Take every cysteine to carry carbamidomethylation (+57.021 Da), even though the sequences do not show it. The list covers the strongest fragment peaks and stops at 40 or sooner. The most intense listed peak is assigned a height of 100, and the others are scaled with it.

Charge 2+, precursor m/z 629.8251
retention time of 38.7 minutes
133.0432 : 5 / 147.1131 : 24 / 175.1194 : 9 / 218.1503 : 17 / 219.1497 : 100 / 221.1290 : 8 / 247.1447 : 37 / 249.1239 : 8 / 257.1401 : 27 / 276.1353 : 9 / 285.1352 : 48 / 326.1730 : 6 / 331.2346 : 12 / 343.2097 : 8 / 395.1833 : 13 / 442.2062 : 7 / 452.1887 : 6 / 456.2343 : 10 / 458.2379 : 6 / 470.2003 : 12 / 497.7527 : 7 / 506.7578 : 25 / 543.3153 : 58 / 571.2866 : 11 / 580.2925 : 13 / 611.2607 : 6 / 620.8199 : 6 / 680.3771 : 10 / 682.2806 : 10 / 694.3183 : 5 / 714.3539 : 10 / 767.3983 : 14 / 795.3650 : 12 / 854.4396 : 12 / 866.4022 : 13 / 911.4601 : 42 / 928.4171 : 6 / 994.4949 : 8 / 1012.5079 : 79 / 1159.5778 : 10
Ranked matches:
- VFTGSSHPDIAK (confident)
Mods: none; Molecular formula: C56H87N15O18; Calculated mass: 1257.6354 Da; Explained intensity: 70%; Backbone bonds with an ion: 9 of 11; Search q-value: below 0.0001; From protein: ribose-phosphate diphosphokinase (733021, Q1HPL4); Residues: 30-41; Species: Bombyx mori
Assignments:
y1: 147.11
y2: 218.15
a2: 219.15
internal FT-CO: 221.13
b2: 247.14
internal FT: 249.12
internal PDI: 326.17
y3: 331.23
y9²⁺: 456.23
y10-H2O²⁺: 497.75
y10²⁺: 506.76
y5: 543.32
y11-H2O²⁺: 571.29
y11²⁺: 580.29
p-H2O²⁺: 620.82
y6: 680.38
y8: 854.44
y9: 911.46
b9: 928.42
y10-H2O: 994.49
y10: 1012.51
y11: 1159.58

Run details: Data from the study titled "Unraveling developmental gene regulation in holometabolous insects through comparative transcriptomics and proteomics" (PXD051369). Organism(s): Bombyx mori. Experimental condition: material: whole animal; time: pupa, day 3 post-pupation; stage: pupa. Enzyme used for proteolysis: trypsin. Data were collected with HCD fragmentation on Orbitrap Exploris 480.